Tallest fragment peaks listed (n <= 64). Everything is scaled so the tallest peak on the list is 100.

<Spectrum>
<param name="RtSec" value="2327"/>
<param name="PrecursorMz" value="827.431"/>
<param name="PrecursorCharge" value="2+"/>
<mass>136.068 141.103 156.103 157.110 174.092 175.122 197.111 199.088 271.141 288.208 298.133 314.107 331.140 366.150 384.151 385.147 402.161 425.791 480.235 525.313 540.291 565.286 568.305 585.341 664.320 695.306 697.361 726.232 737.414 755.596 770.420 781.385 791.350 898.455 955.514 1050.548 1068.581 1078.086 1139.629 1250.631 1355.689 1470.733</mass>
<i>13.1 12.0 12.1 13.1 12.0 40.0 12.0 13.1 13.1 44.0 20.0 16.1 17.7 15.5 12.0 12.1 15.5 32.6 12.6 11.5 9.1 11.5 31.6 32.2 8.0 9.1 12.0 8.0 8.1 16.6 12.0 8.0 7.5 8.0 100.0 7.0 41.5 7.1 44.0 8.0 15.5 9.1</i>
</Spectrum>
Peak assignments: y1+ at 175.12, y2+ at 288.21, y5+ at 585.34, y7+ at 770.42, y10+ at 955.51, y11+ at 1068.58, y12+ at 1139.63, y14+ at 1355.69, y1-H2O+ at 157.11, y5-NH3+ at 568.31, y13-H2O+ at 1250.63
Rank 1: LANSEAIGAGGQPAELR
Confidence: 0.99
Could also be: n/a
PTMs: none
Cleavages seen: 8 of 16
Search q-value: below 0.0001
Source protein: DNA-directed RNA polymerase subunit beta' (rpoC, Q8NT25)
Organism: Corynebacterium glutamicum

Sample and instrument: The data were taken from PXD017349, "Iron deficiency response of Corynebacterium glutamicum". Organism(s): Corynebacterium glutamicum ATCC 13032. The sample: strain: ATCC 13032; genotype: wild type; material: cells; medium: glucose minimal medium; time: late exponential phase; treatment: regular iron; dose: 36 µM iron. Peptides were produced with trypsin as the protease. The experiment used TripleTOF 6600 as its mass spectrometer.